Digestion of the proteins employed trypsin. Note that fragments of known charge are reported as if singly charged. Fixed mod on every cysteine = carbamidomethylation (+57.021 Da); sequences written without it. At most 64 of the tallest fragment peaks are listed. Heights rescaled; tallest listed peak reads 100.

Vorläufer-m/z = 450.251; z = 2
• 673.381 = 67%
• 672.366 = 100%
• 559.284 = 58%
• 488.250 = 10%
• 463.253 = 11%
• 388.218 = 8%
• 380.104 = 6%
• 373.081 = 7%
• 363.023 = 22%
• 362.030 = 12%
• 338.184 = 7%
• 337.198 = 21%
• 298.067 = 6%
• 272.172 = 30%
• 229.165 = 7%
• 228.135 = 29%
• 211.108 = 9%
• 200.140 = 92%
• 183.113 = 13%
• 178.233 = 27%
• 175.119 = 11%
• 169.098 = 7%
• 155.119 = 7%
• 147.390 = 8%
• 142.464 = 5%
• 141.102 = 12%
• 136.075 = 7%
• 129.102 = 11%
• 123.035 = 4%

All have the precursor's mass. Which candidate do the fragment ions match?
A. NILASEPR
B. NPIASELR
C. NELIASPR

A fits best. The counts of b and y ions that match are 6 for A, 1 for B and 2 for C.

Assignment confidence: firm
Peak assignments: y1 at 175.119, y2 at 272.172, y4 at 488.250, y5 at 559.284, y6 at 672.366, b2 at 228.135, b2-NH3 at 211.108, a2 at 200.140